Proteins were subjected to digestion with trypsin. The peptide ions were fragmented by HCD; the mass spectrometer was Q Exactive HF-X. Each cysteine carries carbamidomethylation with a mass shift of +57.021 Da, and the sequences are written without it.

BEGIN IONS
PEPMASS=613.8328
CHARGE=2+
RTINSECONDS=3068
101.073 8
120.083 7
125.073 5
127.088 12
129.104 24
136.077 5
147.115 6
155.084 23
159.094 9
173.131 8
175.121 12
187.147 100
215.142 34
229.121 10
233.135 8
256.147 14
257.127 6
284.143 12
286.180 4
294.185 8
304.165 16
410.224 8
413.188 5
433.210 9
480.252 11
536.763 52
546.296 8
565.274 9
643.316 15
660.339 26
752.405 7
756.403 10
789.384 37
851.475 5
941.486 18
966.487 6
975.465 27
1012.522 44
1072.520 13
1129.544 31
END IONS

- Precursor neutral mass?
  1225.651 Da, obtained as 2 × (m/z − 1.00728).

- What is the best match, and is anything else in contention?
  TLAGQLYGEFK
Posterior probability: 0.99
Could also be: none

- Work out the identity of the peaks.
  y1 147.115
y2 294.185
y4 480.252
y5 643.316
y6 756.403
y8 941.486
y9 1012.522
b2 215.142
b3 286.180
y1-H2O 129.104
a2 187.147
internal AGQ 257.127
imm(Q) 101.073
imm(F) 120.083
imm(Y) 136.077

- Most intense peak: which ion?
  m/z 187.147, ion a2, the first 2 residues (TL), charge 1+, minus CO.

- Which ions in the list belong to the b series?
  b2 and b3.

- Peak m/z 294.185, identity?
  At m/z 294.185: y2, corresponding to the last 2 residues (FK), charge 1+.